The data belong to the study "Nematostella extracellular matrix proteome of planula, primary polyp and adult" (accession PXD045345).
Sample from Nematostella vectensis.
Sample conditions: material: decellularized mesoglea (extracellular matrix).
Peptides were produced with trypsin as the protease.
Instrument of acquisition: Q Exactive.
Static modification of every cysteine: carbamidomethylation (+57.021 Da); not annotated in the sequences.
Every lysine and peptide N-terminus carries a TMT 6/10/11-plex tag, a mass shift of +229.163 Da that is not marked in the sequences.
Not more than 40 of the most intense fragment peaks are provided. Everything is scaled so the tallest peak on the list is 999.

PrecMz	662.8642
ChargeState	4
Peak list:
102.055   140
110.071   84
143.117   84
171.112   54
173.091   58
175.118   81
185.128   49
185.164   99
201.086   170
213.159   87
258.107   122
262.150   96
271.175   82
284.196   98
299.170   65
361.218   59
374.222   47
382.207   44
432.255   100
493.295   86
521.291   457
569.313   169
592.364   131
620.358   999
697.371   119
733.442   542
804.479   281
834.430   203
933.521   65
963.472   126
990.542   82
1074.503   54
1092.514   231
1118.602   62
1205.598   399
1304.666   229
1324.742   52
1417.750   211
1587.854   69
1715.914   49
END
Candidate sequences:
* SGFVIAEGAGILVLEEHQHAVSR, 0.99
Formula: C115[13C]4H191N32[15N]O35; Calculated mass: 2647.4285 Da; Error: -0.3 ppm; Cleavages seen: 21 of 22; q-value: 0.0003; Species: Nematostella vectensis; Residues the ladder does not order: S1-G2
Fragment assignments: Imm-E (102.055) | Imm-H (110.071) | GI-28 internal (143.117) | GI internal (171.112) | AE-28 internal (173.091) | y(1) (175.118) | IA internal (185.128) | VI-28 internal (185.164) | AE internal (201.086) | VI internal (213.159) | AEG internal (258.107) | y(2) (262.150) | VIA internal (284.196) | GAGI internal (299.170) | y(3) (361.218) | b(2) (374.222) | y(4) (432.255) | a(3) (493.295) | b(3) (521.291) | y(5) (569.313) | a(4) (592.364) | b(4) (620.358) | y(6) (697.371) | b(5) (733.442) | b(6) (804.479) | y(7) (834.430) | b(7) (933.521) | y(8) (963.472) | b(8) (990.542) | y(9)-18 (1074.503) | y(9) (1092.514) | b(10) (1118.602) | y(10) (1205.598) | y(11) (1304.666) | y(12) (1417.750) | y(14) (1587.854) | y(16) (1715.914)